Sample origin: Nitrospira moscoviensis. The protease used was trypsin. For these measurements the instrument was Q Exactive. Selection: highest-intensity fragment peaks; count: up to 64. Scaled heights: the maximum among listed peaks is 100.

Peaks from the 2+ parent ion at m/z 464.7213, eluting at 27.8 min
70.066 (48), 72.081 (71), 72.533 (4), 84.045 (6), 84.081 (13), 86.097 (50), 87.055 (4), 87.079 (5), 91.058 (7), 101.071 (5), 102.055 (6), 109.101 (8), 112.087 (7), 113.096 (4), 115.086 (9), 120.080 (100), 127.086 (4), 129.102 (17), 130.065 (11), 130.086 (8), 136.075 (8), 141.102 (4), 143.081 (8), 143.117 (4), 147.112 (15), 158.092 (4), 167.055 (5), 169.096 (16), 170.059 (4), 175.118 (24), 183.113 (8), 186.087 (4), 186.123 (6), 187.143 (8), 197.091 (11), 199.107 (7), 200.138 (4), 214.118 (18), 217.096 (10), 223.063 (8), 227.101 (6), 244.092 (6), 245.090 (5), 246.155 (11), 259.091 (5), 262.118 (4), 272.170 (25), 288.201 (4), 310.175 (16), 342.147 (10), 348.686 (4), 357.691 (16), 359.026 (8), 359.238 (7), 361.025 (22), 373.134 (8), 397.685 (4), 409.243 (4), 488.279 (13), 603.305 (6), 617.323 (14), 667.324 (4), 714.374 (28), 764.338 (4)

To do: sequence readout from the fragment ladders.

At charge 2+, a precursor m/z of 464.7213 gives a neutral mass of 927.428 Da.

The y-ion series, read from the C-terminus, with a start of 19.018 (water plus a proton):
y1 147.112: +128.094 = K
y2 310.175: +163.063 = Y
y3 409.243: +99.068 = V
y5 667.324: +258.081 = perhaps E + E
What is left from the last y ion to MH+: 261.11 = perhaps F + N (order unknown)

Combined: [261.11 Da][258.081 Da]VYK. These steps give only the mass of each gap.

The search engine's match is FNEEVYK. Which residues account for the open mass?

Gap 261.11 -> FN (261.111)
Gap 258.081 -> EE (258.085)
Its calculated mass is 927.434 Da, and the precursor gives 927.428.

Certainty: 0.98
Interpreted peaks:
ion	m/z
immonium V	72.081
immonium E-H2O	84.045
immonium K-NH3	84.081
immonium N	87.055
immonium E	102.055
immonium F	120.080
y1-H2O	129.102
y1-NH3	130.086
immonium Y	136.075
y1	147.112
b2-NH3	245.090
b2	262.118
y2	310.175
NEE internal	373.134
y3	409.243
y5	667.324
Likely co-fragmented peptide: VNPEEALR, 2+, precursor 464.25. Ions: y1 175.118, b2 214.118, y2 288.201, y3 359.238, y4 488.279, y5 617.323, y6 714.374